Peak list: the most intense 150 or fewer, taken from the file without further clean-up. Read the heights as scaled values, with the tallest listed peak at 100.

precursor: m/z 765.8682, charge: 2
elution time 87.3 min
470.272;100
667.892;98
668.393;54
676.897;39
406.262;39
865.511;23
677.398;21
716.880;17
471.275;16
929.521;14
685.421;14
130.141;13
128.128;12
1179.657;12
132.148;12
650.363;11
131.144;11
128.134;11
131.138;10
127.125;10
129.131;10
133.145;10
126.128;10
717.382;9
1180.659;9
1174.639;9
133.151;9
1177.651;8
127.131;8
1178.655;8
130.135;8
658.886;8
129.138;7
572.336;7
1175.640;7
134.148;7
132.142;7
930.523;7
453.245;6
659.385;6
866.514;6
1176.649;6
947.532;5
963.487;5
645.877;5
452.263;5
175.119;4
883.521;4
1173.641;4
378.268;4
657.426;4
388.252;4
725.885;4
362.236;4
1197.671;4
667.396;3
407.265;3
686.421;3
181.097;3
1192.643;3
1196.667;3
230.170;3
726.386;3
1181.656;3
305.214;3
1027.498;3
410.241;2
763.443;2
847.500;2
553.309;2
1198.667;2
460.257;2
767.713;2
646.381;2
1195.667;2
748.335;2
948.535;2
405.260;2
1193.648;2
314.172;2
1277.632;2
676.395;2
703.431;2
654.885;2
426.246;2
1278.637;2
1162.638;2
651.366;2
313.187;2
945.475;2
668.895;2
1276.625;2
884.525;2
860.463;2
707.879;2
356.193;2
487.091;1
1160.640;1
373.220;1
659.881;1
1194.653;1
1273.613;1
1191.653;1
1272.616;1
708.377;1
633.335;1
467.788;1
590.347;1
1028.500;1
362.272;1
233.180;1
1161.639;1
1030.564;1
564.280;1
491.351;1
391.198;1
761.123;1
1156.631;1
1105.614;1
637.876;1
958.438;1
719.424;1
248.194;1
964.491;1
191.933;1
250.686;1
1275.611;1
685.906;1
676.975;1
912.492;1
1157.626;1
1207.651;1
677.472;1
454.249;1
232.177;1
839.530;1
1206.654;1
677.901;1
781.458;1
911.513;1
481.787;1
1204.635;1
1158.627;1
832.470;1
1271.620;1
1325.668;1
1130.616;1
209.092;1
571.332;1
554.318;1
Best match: (+304.21)-TPS(+79.97)LPT(+79.97)PPTR (70%); (+304.21)-T(+79.97)PSLPT(+79.97)PPTR (30%)
From protein: Microtubule-associated protein tau (Mapt, P10637); Species: Mus musculus
Annotation (best match): 470.272 [y4] | 406.262 [b1] | 716.880 [precursor-H3PO4++] | 471.275 [y4 isotope] | 685.421 [b4-H3PO4] | 130.141 [reporter ion] | 128.128 [reporter ion] | 132.148 [reporter ion] | 650.363 [y6-H3PO4] | 131.144 [reporter ion] | 128.134 [reporter ion] | 131.138 [reporter ion] | 127.125 [reporter ion] | 129.131 [reporter ion] | 133.145 [reporter ion] | 126.128 [reporter ion] | 717.382 [precursor-H3PO4++ isotope] | 133.151 [reporter ion] | 127.131 [reporter ion] | 130.135 [reporter ion] | 129.138 [reporter ion] | 572.336 [b3-H3PO4] | 134.148 [reporter ion] | 132.142 [reporter ion] | 453.245 [y4-NH3] | 963.487 [b6-H3PO4] | 452.263 [y4-H2O] | 175.119 [y1] | 378.268 [a1] | 407.265 [b1 isotope] | 686.421 [b4-H3PO4 isotope] | 305.214 [cleaved tag] | 1027.498 [y9-H3PO4] | 763.443 [y7-H3PO4] | 553.309 [y5-H3PO4] | 748.335 [y6] | 651.366 [y6-H3PO4 isotope] | 356.193 [y3-NH3] | 373.220 [y3] | 1028.500 [y9-H3PO4 isotope] | 964.491 [b6-H3PO4 isotope] | 454.249 [y4-NH3 isotope] | 554.318 [y5-H3PO4 isotope]

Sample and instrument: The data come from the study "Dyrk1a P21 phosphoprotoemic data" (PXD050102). Source species: Mus musculus. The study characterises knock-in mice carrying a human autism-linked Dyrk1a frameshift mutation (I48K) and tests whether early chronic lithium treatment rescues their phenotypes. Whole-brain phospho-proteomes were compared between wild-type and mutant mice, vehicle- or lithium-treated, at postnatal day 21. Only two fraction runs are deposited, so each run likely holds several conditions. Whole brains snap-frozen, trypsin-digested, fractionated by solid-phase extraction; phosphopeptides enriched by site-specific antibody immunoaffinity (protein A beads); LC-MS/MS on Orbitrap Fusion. Conditions of this sample: material: whole brain; time: postnatal day 21; extract: phosphopeptide immunoaffinity enrichment. Digestion enzyme: trypsin. Mass spectrometer Orbitrap Fusion, fragmentation HCD.